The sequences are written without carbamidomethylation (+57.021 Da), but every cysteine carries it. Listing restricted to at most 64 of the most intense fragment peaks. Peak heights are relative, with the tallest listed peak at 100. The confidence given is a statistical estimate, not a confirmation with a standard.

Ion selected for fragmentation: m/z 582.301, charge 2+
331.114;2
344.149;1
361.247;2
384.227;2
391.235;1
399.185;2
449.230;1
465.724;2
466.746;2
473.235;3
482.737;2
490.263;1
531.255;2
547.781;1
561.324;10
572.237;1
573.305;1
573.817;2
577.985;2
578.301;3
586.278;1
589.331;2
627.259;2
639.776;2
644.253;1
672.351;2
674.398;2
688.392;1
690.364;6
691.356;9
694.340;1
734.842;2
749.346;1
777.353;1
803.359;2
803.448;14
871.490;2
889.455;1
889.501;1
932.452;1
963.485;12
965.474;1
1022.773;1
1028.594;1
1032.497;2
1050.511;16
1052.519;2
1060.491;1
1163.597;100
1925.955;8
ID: ISCLEAEK(+86.04)K, 0.85; ISCLEAEKK(+86.04), 0.05
Mods: hydroxyisobutyrylation on K8; Formula: C49H86N12O18S; Share of listed intensity explained: 70%; Cleavages seen: 6 of 8; Species: Mus musculus; Order taken from the database: A6-E7, K8-K9
Marked peaks (first sequence):
- 1163.597: prec
- 1050.511: y8
- 803.448: y6
- 963.485: y7
- 561.324: y4
- 690.364: y5
- 473.235: y7-H2O++
- 803.359: b7
- 672.351: y5-H2O
- 1032.497: y8-H2O
- 361.247: y2
- 573.305: prec-H2O++

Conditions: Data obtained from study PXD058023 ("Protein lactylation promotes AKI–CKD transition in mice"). The origin of the sample is Mus musculus. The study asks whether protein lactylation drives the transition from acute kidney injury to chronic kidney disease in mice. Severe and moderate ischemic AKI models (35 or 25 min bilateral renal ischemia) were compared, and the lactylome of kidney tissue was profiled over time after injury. Conditions of this sample: material: kidney. Digested with trypsin. The instrument was timsTOF Pro. Charge deconvolution was applied to those fragments whose charge was readable.